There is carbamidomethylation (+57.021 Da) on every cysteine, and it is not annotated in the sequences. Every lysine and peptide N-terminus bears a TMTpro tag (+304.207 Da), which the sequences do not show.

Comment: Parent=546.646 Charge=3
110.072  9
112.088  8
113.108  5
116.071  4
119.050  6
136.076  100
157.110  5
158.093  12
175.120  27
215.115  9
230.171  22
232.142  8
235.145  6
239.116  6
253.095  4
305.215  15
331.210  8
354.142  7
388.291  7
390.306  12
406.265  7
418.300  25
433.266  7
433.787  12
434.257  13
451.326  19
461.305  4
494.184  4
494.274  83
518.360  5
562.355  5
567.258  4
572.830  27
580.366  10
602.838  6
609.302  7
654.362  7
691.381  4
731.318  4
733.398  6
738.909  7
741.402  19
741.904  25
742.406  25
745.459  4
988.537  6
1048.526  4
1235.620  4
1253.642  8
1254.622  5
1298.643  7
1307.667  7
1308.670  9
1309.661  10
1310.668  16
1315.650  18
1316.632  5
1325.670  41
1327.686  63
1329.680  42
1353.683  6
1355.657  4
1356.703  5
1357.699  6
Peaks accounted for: imm. R-NH3 112.09, imm. Y 136.08, y1-H2O 157.11, y1-NH3 158.09, y1 175.12, y2-NH3 215.12, y2 232.14, whole tag 305.22, y3 331.21, a1 406.27, b2++ 433.79, b1 434.26, y4 494.27, b4++ 572.83, y7++ 602.84, y5 609.30, b5++ 654.36
Plausible peptides:
#1 EKYDYVGR 99%
Modified residues: only the fixed ones
Share of listed intensity explained: 40%
Bonds covered: 7 of 7
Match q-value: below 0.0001
Precursor neutral mass: 1636.916 Da
Order taken from the database: none

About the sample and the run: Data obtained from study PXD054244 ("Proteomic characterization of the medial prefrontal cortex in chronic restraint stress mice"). Organism(s): Mus musculus. Sample details: material: medial prefrontal cortex. enzyme=trypsin. Run on Orbitrap Fusion Lumos.